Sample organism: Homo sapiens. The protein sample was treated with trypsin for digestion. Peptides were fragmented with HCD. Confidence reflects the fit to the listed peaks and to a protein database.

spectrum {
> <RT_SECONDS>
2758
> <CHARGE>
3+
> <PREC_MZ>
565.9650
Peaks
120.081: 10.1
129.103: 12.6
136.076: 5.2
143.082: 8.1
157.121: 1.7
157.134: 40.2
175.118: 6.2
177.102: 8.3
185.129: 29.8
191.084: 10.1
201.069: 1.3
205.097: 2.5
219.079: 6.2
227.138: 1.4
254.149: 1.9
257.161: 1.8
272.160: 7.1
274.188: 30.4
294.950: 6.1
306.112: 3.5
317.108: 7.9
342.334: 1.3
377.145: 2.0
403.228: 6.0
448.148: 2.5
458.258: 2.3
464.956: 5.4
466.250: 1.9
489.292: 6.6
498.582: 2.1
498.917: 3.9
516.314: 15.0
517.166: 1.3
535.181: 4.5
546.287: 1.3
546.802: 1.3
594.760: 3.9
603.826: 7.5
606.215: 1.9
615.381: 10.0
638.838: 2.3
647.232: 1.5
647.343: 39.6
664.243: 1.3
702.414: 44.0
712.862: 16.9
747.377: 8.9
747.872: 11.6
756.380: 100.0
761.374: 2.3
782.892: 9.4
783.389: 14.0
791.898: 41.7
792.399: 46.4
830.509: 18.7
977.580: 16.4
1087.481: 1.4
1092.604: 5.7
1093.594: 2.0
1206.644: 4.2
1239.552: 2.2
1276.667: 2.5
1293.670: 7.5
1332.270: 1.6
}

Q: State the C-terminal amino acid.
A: Arginine (R)

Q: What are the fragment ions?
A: immonium F (120.081), a2+ (157.134), y1+ (175.118), b2+ (185.129), internal SM-CO (191.084), internal SM-H2O (201.069), internal SM (219.079), b3-H2O+ (254.149), y2-NH3+ (257.161), b3+ (272.160), y2+ (274.188), internal SMS (306.112), internal SND (317.108), internal NDF (377.145), y3+ (403.228), internal MSND (448.148), y8++ (489.292), y4+ (516.314), y9++ (546.802), y10++ (603.826), y5+ (615.381), y11++ (647.343), y6+ (702.414), y12++ (712.862), y13-H2O++ (747.377), y13-NH3++ (747.872), y13++ (756.380), y14-H2O++ (782.892), y14-NH3++ (783.389), y14++ (791.898), y14++ M+1 (792.399), y7+ (830.509), y8+ (977.580), y9+ (1092.604), y10+ (1206.644)

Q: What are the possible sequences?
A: LASMSNDFKSVLEVR - secure